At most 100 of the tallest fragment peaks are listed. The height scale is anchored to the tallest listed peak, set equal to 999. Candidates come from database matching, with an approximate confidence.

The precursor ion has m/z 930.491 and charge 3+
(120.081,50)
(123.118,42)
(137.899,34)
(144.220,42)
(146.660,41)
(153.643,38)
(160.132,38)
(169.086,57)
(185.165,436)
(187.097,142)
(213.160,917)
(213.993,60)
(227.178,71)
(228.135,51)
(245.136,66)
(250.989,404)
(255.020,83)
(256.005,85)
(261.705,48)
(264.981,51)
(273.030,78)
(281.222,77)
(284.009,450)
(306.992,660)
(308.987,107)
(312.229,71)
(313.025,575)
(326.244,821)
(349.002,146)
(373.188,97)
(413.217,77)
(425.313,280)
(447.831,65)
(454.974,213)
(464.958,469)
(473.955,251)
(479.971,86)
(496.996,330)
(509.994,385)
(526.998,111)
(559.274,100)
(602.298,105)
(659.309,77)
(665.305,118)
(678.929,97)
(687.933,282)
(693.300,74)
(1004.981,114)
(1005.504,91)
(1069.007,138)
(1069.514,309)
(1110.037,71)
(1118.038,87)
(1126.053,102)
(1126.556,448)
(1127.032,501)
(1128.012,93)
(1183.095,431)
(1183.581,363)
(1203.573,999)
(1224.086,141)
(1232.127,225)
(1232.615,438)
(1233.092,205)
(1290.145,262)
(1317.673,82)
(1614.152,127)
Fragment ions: 120.081 [imm. F], 185.165 [a2], 213.160 [b2], 326.244 [b3], 413.217 [y3], 425.313 [b4], 602.298 [y10++], 665.305 [y5], 1004.981 [y17++], 1069.007 [y19++], 1069.514 [y19++ 13C], 1203.573 [y10], 1224.086 [y22-NH3++], 1232.615 [y22++]
Top hit: VLIVLN(+0.98)GAFSSIEEIPENVVHDHEK
Estimated confidence: moderate
Competing matches: VLIVLNGAFSSIEEIPENVVHDHEK via the M+1 peak (very weak)
Protein: Carbohydrate sulfotransferase 10 (CHST10, O43529); Protein positions: 137-161; Protein's organism: Homo sapiens

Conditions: This sample is of Homo sapiens origin. Digestion was done with trypsin. Fragmentation type: HCD.